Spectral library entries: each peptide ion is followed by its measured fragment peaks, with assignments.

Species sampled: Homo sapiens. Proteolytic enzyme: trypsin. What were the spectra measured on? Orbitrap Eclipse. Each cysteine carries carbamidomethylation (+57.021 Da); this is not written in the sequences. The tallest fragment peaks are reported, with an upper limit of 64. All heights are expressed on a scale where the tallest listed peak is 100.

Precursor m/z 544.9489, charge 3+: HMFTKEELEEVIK
181.5406, 34
187.1077, 14
193.1084, 55
195.1128, 15
241.0819, 17 = EE-H2O internal
241.1118, 24 = a2
243.1340, 15 = EL internal
259.0926, 21 = EE internal
260.1969, 47 = y2
269.1068, 100 = b2
272.1718, 18
292.1656, 18
311.1239, 55
359.2655, 17 = y3
372.1768, 17 = EEL internal
378.6788, 29 = b6-H2O++
387.6841, 42 = b6++
398.1648, 25 = b3-H2O
416.1754, 27 = b3
443.2741, 45
452.2054, 34 = b7++
488.3083, 29 = y4
494.7498, 13
499.2125, 39 = b4-H2O
508.7473, 20 = b8++
514.2988, 16
517.2231, 35 = b4
519.3140, 22
527.3191, 22
534.2498, 18
538.9452, 34 = precursor-H2O+++
539.2790, 42 = precursor-H2O+++ isotope
558.8112, 20 = y9++
573.2687, 21 = b9++
585.3398, 42
592.3095, 20
609.3354, 19 = y10++
617.3509, 62 = y5
625.7998, 13
628.7849, 14 = b10-H2O++
632.3981, 47
637.7901, 75 = b10++
642.3575, 18
645.3182, 24 = b5
673.3266, 23
678.3190, 16 = b11-H2O++
681.8622, 30
682.8693, 89 = y11++
687.3245, 65 = b11++
730.4349, 66 = y6
731.4671, 37
744.3682, 14
748.3903, 75 = y12++
748.8911, 88 = y12++ isotope
756.3500, 14 = b6-H2O
779.4454, 59
790.4102, 21
802.5039, 29
813.4833, 13
859.4773, 68 = y7
903.5515, 36
942.5094, 13
988.5202, 62 = y8
990.5836, 23
Reliability: confident, 99%

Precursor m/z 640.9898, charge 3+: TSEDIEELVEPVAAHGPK
161.0920, 15 = a2
169.1335, 4 = PV-CO internal
171.0764, 5 = b2-H2O
181.5431, 5
189.0869, 22 = b2
197.1284, 5 = PV internal
201.1233, 4 = DI-CO internal
229.1183, 6 = DI internal
243.1339, 4 = IE internal
259.0924, 5 = EE internal
300.1189, 8 = b3-H2O
301.1870, 5 = y3
332.1088, 4 = SED internal
372.1765, 8 = IEE internal
388.7243, 34 = y8++
433.1564, 12 = b4
438.2459, 7 = y4
444.2402, 16 = y9-H2O++
453.2457, 4 = y9++
459.2085, 4
487.2034, 7 = EDIE internal
502.7797, 4 = y10++
508.7426, 4
509.2828, 6 = y5
518.2455, 4 = a5
528.2298, 4 = b5-H2O
546.2404, 7 = b5
559.3218, 4 = y11++
560.6451, 10
580.3199, 17 = y6
583.6523, 6
589.6558, 4
600.2874, 7
616.2458, 4
620.6451, 4
623.8427, 6 = y12++
634.9861, 11 = precursor-H2O+++
675.2828, 5 = b6
679.3582, 4 = y13-H2O++
679.3885, 8 = y7
688.3641, 17 = y13++
729.3297, 5
742.4033, 4
744.9060, 7 = y14++
776.4407, 100 = y8
786.3145, 7 = b7-H2O
802.4193, 17 = y15++
804.3251, 17 = b7
828.3982, 4
840.4634, 10
847.9330, 4
848.4340, 5
866.9406, 35 = y16++
887.4727, 9 = y9-H2O
899.3983, 9 = b8-H2O
905.4830, 43 = y9
910.4565, 9 = y17++
912.4902, 9
917.4090, 17 = b8
982.4619, 6
1004.5513, 22 = y10
1016.4773, 6 = b9
1117.6351, 7 = y11
1246.6772, 4 = y12
Reliability: confident, 99%